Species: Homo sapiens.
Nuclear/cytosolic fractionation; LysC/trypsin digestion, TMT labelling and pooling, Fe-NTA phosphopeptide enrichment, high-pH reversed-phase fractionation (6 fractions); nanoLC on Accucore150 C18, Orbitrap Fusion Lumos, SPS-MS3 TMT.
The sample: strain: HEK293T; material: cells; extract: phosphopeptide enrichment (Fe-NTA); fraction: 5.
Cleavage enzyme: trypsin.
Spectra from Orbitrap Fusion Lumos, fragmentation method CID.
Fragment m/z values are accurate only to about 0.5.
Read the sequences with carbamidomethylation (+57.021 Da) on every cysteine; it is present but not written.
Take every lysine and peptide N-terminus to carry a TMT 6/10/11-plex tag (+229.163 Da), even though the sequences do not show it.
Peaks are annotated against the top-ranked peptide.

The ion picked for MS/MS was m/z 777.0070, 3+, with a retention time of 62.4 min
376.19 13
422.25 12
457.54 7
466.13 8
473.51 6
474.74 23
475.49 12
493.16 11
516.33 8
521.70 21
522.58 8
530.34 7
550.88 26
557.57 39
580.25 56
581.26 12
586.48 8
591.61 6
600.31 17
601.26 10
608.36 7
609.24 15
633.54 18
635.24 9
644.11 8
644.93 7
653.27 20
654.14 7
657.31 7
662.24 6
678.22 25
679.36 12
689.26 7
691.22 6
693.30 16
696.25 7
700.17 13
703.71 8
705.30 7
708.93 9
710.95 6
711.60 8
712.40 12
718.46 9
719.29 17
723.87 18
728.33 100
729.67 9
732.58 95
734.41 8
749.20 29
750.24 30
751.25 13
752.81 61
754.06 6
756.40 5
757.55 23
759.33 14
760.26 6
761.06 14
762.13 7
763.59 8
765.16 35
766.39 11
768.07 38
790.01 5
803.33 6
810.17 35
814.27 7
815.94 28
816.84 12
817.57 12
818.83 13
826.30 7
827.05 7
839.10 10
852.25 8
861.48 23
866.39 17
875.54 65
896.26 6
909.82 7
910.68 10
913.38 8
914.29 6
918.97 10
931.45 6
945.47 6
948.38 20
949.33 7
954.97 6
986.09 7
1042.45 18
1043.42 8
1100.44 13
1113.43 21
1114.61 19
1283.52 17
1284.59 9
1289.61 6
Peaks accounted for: y3 = 422.25, y9++ = 474.74, y4 = 493.16, y10-H3PO4++ = 516.33, y5 = 580.25, y5 isotope = 581.26, b3-H2O or y12-H2O++ = 635.24, b3 = 653.27, b3 isotope = 654.14, y6 = 693.30, y13++ = 708.93, y7 = 750.24, y7 isotope = 751.25, b12++ = 818.83, b13-H3PO4++ = 826.30, y15++ = 839.10, b13-H2O++ = 866.39, b13++ = 875.54, b14-H2O++ = 909.82, b5 = 913.38, b5 isotope = 914.29, b14++ = 918.97, b15-H2O++ = 945.47, y9 = 948.38, y9 isotope = 949.33, y17++ = 986.09, b6 = 1042.45, b6 isotope = 1043.42, b7 = 1113.43, b9-H3PO4 = 1283.52, b9-H3PO4 isotope = 1284.59
Call: EM(+15.99)FPYEAST(+79.97)PTGISASCR
Match probability: 0.60
Other contenders: EM(+15.99)FPYEAS(+79.97)TPTGISASCR (prob. 0.35)
Source protein: Lamina-associated polypeptide 2, isoforms beta/gamma (TMPO, P42167)
Protein positions: 347-364